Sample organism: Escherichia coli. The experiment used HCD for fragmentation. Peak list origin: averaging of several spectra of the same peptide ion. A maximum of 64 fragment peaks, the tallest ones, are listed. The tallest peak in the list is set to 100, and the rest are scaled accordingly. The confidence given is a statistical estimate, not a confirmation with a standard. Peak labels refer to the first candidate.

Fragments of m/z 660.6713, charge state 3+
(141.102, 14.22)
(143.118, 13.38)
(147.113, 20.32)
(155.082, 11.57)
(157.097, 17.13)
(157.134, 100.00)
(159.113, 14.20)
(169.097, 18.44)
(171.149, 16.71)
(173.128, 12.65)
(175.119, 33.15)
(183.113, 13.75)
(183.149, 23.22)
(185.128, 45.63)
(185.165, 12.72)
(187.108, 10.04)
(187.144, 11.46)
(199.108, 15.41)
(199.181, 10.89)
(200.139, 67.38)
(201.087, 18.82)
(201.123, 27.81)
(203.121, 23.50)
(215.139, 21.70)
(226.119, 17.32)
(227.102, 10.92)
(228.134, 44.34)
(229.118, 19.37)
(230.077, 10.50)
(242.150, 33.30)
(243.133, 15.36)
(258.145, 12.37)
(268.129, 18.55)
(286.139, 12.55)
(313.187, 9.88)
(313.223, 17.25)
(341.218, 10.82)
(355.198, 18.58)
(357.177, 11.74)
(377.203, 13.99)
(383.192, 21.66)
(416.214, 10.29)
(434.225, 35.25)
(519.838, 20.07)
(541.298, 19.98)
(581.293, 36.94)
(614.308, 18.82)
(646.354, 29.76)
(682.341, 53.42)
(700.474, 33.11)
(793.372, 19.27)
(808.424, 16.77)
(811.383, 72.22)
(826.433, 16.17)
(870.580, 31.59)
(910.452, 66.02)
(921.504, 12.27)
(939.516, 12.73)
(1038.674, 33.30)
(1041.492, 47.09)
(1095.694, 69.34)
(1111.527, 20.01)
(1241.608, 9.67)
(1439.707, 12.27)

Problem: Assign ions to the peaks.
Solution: 147.11 y1; 377.20 y3; 434.23 y4; 581.29 y5; 682.34 y6; 811.38 y7; 910.45 y8; 1041.49 y9; 1241.61 y11; 1439.71 y13; 185.13 b2; 242.15 b3; 341.22 b4; 541.30 b6; 826.43 b9; 939.52 b10; 258.15 y2-H2O; 416.21 y4-H2O; 793.37 y7-H2O; 808.42 b9-H2O; 921.50 b10-H2O; 157.13 a2; 313.22 a4; 157.10 int. GV; 173.13 int. SI-CO; 183.11 int. SI-H2O; 199.11 int. PT; 201.09 int. AE; 201.12 int. SI; 227.10 int. EP; 228.13 int. GVA; 229.12 int. VE; 268.13 int. PTS-H2O; 286.14 int. PTS; 357.18 int. GVAE

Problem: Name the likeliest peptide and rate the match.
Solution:
#1 AIGVAEPTSIMVETFGTEK | very strong, 99%

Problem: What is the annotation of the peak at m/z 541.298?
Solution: Peak m/z 541.298 -> b6: the first 6 residues (AIGVAE), charge 1+.

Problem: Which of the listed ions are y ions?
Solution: y1, y3, y4, y5, y6, y7, y8, y9, y11 and y13.

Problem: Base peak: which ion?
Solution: The signal at m/z 157.134 is annotated a2: the first 2 residues (AI), charge 1+, minus CO.

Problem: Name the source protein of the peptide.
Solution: S-adenosylmethionine synthase (metK, P0A817), residues 302 to 320.